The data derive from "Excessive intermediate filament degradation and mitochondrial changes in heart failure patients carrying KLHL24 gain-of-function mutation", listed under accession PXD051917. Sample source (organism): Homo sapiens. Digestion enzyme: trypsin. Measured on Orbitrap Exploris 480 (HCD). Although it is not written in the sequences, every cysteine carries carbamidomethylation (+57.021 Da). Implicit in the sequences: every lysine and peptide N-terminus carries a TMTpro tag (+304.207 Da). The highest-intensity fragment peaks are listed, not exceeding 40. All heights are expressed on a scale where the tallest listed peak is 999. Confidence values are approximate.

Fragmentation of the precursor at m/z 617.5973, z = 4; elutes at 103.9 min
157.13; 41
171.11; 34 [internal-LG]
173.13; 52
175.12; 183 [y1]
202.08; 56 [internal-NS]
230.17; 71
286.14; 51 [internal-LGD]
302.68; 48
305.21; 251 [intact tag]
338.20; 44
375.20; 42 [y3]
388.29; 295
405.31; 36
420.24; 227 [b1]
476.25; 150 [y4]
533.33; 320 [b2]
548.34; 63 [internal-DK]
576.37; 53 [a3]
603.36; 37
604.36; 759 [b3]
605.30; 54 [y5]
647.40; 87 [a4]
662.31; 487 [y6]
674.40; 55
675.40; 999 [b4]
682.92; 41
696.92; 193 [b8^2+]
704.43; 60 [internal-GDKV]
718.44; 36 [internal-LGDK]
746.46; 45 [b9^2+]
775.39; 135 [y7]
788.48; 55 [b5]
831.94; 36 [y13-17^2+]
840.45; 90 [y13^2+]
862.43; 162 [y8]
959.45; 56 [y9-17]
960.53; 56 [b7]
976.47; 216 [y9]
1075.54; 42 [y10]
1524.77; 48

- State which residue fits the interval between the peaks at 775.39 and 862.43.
  For a gap of 87.04, the match is serine (S), with residue mass 87.03.

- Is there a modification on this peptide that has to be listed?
  Nope.

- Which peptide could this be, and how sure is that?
  DLAALGDKVNSLGETAER
Match confidence: secure

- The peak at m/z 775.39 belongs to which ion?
  You are looking at y7 at m/z 775.39, which corresponds to the last 7 residues (LGETAER), charge 1+.